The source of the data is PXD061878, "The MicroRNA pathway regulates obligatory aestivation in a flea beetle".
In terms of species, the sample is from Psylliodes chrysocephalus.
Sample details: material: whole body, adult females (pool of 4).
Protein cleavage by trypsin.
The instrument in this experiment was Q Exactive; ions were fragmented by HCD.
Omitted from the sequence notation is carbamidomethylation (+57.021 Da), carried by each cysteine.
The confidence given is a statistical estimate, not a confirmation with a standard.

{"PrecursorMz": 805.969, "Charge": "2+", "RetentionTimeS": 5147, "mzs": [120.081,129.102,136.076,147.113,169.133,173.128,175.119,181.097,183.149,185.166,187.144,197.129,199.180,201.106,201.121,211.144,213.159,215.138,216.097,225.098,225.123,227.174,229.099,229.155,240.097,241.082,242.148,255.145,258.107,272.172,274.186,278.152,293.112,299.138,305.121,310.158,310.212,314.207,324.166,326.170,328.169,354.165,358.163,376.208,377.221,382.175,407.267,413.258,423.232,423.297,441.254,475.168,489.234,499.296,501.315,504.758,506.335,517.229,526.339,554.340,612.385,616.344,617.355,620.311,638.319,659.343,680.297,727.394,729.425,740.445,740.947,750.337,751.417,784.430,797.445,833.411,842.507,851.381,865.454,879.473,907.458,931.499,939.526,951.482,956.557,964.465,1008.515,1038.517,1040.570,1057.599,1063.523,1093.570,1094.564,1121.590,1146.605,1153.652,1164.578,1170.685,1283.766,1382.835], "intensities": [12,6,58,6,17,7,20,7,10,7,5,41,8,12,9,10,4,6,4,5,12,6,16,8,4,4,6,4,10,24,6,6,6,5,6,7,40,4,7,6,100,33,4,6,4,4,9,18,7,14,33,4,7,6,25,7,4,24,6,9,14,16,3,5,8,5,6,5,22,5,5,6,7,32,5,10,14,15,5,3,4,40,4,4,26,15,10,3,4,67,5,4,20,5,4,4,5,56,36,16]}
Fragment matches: {"175.12": "y1 +R", "274.19": "y2 +V", "501.32": "y4 +NL", "616.34": "y5 +D", "729.43": "y6 +I", "842.51": "y7 +L", "956.56": "y8 +N", "1057.60": "y9 +T", "1170.69": "y10 +L", "1283.77": "y11 +I", "1382.84": "y12 +V", "740.45": "y13^2+ +P", "229.10": "b2 +MP", "328.17": "b3 +V", "441.25": "b4 +I", "554.34": "b5 +L", "939.53": "y8-NH3", "1040.57": "y9-NH3", "1153.65": "y10-NH3", "310.16": "b3-H2O", "751.42": "b7-H2O", "201.11": "a2", "413.26": "a4", "526.34": "a5", "310.21": "internal PVI", "423.30": "internal PVIL", "740.95": "y13^2+ 13C"}
Call: MPVILTNLIDNLVR, 99%
Mods: none | Molecular formula: C72H127N19O20S | Backbone bonds with an ion: 12 of 13 | Protein: Sugar phosphate phosphatase (PSYICH_LOCUS1359, A0A9P0CFI6) | Protein positions: 49-62 | Taxon: Psylliodes chrysocephalus | Stretches of unproven order: N11-L12